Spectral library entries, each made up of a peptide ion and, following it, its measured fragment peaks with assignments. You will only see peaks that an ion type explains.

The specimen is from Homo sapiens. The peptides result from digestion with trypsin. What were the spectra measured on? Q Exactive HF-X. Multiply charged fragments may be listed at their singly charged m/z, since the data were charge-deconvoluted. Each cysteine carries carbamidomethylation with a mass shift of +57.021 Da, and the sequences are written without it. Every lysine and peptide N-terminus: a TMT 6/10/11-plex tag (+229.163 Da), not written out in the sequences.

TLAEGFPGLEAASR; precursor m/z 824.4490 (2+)
120.081 18 Imm-F
155.081 6 PG internal
175.119 18 y1
230.170 47 cleaved tag
245.124 5 y2-17
258.108 5 AEG internal
303.223 9 a1
331.217 24 b1
397.208 8 PGLE internal
404.225 16 y4
444.302 12 b2
515.339 13 b3
644.382 11 b4
701.403 13 b5
783.399 4 y8-17
800.426 17 y8
820.477 10 a6
848.472 24 b6
1002.545 6 b8
1004.516 20 y10
1133.558 9 y11
1204.595 15 y12
1317.679 13 y13
1647.891 100 parent
Confidence in the match: very strong, 99%

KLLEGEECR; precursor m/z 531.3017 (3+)
112.087 4 Imm-R-17
133.043 5 Imm-C(cam)
158.092 6 y1-17
175.119 12 y1
230.170 19 cleaved tag
318.123 5 y2-17
335.149 22 y2
464.192 4 y3
559.430 5 a1
587.428 6 b1
650.256 9 y5
672.516 8 a2
700.511 7 b2
779.299 7 y6
785.602 5 a3
813.597 8 b3
892.383 6 y7
914.645 3 a4
942.642 9 b4
999.663 8 b5
1005.467 6 y8
1100.711 11 a6
1128.706 20 b6
1229.752 7 a7
1257.748 16 b7
1591.890 100 parent
Confidence in the match: very strong, 99%